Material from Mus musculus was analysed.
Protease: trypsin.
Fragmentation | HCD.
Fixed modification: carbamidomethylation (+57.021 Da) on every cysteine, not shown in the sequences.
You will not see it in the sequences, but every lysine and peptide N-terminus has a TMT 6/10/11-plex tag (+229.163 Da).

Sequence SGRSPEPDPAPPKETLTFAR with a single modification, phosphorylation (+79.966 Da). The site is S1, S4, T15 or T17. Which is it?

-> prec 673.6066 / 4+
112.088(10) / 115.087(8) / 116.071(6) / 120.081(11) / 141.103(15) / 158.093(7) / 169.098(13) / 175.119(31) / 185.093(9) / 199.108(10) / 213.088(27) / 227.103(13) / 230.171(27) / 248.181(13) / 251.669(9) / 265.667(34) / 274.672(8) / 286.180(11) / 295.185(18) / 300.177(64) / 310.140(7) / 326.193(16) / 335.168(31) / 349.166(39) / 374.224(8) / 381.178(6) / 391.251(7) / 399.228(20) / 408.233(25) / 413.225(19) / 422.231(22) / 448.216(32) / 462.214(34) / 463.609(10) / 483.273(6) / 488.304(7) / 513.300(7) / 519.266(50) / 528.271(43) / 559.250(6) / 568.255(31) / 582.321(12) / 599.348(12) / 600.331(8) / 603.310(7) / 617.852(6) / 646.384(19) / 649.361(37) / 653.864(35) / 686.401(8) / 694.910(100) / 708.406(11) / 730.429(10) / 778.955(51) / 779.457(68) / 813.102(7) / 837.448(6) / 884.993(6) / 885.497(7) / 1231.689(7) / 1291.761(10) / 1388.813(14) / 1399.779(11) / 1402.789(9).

Modification at S4 explains b3²⁺ at 265.667 and b2 at 374.224; modification at S1 does not. A fit to b4²⁺ at 349.166, y10²⁺ at 694.910 and y12²⁺ at 778.955 is obtained with S4 and not with T15. The assignment to S4 agrees with b4²⁺ at 349.166, y10²⁺ at 694.910 and y12²⁺ at 778.955, while the assignment to T17 does not. S4 bears the modification, and the peptide is SGRS[+79.9663]PEPDPAPPKETLTFAR.

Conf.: very high, 99%
Annotated peaks: 112.09 [imm. R-NH3], 120.08 [imm. F], 141.10 [internal PA-CO], 158.09 [y1-NH3], 169.10 [internal PA], 175.12 [y1], 185.09 [internal PD-CO], 199.11 [internal PE-CO], 213.09 [internal PD], 227.10 [internal PE], 230.17 [cleaved tag], 265.67 [b3²⁺], 300.18 [b4-H3PO4²⁺], 310.14 [internal PDP], 349.17 [b4²⁺], 374.22 [b2], 381.18 [internal PDPA], 413.23 [b6-H3PO4²⁺], 462.21 [b6²⁺], 463.61 [y10³⁺], 513.30 [b3-NH3], 519.27 [b8-H3PO4²⁺], 559.25 [b8-H2O²⁺], 568.26 [b8²⁺], 599.35 [b4-H3PO4], 603.31 [b10-H3PO4²⁺], 646.38 [y9²⁺], 686.40 [y10-NH3²⁺], 694.91 [y10²⁺], 708.41 [y6], 730.43 [y11²⁺], 778.96 [y12²⁺], 779.46 [y12²⁺ 13C], 837.45 [y7], 884.99 [y14²⁺], 885.50 [y14²⁺ 13C], 1291.76 [y9], 1388.81 [y10]